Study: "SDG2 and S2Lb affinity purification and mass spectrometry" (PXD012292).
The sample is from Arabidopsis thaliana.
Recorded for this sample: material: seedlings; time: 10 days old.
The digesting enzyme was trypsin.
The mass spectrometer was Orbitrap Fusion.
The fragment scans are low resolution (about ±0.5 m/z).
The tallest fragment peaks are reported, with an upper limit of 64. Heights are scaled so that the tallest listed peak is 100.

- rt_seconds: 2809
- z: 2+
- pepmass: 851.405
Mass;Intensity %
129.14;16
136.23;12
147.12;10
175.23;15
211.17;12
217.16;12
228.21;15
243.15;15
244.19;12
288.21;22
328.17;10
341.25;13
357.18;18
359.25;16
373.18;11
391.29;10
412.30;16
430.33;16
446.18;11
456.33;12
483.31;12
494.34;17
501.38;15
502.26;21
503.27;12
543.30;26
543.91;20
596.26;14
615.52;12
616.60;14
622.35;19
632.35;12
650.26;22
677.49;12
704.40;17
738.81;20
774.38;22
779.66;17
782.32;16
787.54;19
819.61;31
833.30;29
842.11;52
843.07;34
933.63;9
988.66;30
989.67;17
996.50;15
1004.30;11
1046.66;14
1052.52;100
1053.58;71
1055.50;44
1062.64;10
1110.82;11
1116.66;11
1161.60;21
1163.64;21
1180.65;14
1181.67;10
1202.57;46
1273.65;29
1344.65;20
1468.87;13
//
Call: VGM[+15.9949]SMQPYGIQSM[+15.9949]LK - weak; alternatively VGMSM[+15.9949]QPYGIQSM[+15.9949]LK - weak
Protein: T-complex protein 1 subunit theta (CCT8, Q94K05)
Protein positions: 2-16
Organism: Arabidopsis thaliana
Precursor neutral mass: 1700.795 Da
Interpreted peaks under the best match:
a2+ or y1-H2O+: 129.14
Imm-Y: 136.23
y1+: 147.12
y2-NH3+: 243.15
b4-H2O+: 373.18
b4+: 391.29
y4+: 494.34
y5+: 622.35
b6-H2O+: 632.35
b6+: 650.26
y7-H2O+: 774.38
parent-H2O++: 842.11
y9+: 1052.52
y9+ isotope: 1053.58
y10-NH3+: 1163.64
y10+: 1180.65
y10+ isotope: 1181.67